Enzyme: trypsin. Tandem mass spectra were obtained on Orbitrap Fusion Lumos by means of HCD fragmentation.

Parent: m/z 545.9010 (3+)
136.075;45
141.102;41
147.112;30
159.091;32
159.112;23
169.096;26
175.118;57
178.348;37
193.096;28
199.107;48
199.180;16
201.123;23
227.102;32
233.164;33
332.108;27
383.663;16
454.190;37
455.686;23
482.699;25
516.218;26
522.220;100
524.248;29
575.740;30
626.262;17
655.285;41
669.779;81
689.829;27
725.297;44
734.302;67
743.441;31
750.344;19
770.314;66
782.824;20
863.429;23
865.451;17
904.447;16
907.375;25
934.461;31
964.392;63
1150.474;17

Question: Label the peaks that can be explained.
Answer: y_1 175.118 | y_4 524.248 | y_5 655.285 | y_6 770.314 | y_7 907.375 | y_7(2+) 454.190 | y_8 964.392 | y_8(2+) 482.699 | y_9 1150.474 | y_9(2+) 575.740 | y_10(2+) 626.262 | y_11(2+) 669.779 | y_12(2+) 734.302 | y_13(2+) 782.824 | y_13(3+) 522.220 | b_2 169.096 | y_12-H2O(2+) 725.297 | a_2 141.102 | internal-PE-CO 199.107 | internal-PE 227.102 | imm(W) 159.091

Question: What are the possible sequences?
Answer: APESTWGHDMFSDR, 99%